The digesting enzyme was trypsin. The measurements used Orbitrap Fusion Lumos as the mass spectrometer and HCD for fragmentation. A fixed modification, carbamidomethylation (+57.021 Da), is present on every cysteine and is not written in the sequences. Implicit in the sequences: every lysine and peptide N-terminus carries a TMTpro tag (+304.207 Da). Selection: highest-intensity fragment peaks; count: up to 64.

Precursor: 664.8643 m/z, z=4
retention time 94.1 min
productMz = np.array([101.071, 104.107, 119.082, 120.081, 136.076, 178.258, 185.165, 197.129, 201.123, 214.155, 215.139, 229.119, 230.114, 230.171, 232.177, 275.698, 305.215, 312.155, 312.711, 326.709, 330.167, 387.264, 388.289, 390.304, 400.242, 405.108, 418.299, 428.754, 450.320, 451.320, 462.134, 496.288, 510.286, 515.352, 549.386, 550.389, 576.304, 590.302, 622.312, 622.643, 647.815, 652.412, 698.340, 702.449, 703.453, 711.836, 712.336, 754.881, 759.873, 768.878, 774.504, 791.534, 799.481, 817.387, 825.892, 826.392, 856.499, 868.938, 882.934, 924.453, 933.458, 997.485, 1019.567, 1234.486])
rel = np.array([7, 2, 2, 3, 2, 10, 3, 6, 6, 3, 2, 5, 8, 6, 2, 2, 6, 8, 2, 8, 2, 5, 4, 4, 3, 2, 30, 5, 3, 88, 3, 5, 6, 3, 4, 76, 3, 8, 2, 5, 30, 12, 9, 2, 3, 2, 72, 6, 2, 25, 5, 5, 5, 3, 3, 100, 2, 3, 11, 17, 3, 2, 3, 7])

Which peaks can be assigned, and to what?
451.320 is y1, 550.389 is y2, 275.698 is y2(2+), 791.534 is y4, 418.299 is b1, 515.352 is b2, 652.412 is b3, 326.709 is b3(2+), 799.481 is b4, 400.242 is b4(2+), 856.499 is b5, 428.754 is b5(2+), 1019.567 is b6, 510.286 is b6(2+), 590.302 is b7(2+), 647.815 is b8(2+), 712.336 is b9(2+), 768.878 is b10(2+), 826.392 is b11(2+), 882.934 is b12(2+), 933.458 is b13(2+), 997.485 is b14(2+), 774.504 is y4-17, 759.873 is b10-18(2+), 817.387 is b11-18(2+), 924.453 is b13-18(2+), 390.304 is a1, 197.129 is internal LT-18, 201.123 is internal ID-28, 215.139 is internal LT, 229.119 is internal ID, 230.114 is internal TQ, 312.155 is internal DLT-18, 330.167 is internal DLT, 405.108 is internal CDE, 101.071 is imm. Q, 120.081 is imm. F, 136.076 is imm. Y, 305.215 is tag ion

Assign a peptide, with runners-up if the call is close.
IPHFGYCDEIDLTQLVK
Match confidence: 0.99

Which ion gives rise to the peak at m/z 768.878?
The peak at m/z 768.878 is assigned to b10(2+), which represents the first 10 residues (IPHFGYCDEI), charge 2+.

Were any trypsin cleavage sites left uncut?
None present.